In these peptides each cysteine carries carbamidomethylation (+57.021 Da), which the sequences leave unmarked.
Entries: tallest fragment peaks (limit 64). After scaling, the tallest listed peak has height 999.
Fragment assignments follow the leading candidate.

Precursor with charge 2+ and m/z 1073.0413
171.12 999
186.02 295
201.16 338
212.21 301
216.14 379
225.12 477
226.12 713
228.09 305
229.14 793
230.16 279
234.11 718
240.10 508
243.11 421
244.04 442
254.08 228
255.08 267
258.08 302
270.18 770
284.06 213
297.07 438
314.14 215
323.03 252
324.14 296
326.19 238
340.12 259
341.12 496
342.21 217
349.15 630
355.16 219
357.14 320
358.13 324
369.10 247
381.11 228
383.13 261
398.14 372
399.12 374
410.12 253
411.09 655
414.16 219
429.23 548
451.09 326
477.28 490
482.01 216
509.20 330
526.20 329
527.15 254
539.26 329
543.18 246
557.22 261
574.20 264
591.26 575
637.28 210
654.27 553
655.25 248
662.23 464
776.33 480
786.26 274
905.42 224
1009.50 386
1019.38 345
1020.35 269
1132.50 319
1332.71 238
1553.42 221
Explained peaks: 234.11 -> y2 +SK, 349.15 -> y3 +D, 477.28 -> y4 +K, 591.26 -> y5 +N, 662.23 -> y6 +A, 776.33 -> y7 +N, 905.42 -> y8 +E, 1019.38 -> y9 +N, 1132.50 -> y10 +L, 1332.71 -> y12 +SL, 171.12 -> b2 +GL, 270.18 -> b3 +V, 399.12 -> b4 +E, 574.20 -> y5-NH3, 381.11 -> b4-H2O, 509.20 -> b5-H2O, 1020.35 -> y9 isotope
Candidate sequences:
1. GLVEQTNASLLNENANKDSK (99%)
Elemental formula: C88H149N27O35 | Theoretical neutral mass: 2144.0709 Da | Explained intensity: 33% | Backbone bonds with an ion: 13 of 19 | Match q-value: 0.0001 | Source protein: Anaerobic ribonucleoside-triphosphate reductase (nrdD, P28903) | Protein positions: 104-123 | Measured neutral mass: 2144.068 Da | Residues whose order the peaks leave open: G1-L2, Q5-A8, S9-L10, S19-K20

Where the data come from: The sample was obtained from Escherichia coli. Proteolysis was carried out with trypsin. The mass spectrometer was Orbitrap Fusion Lumos. The fragment scans are low resolution (about ±0.5 m/z).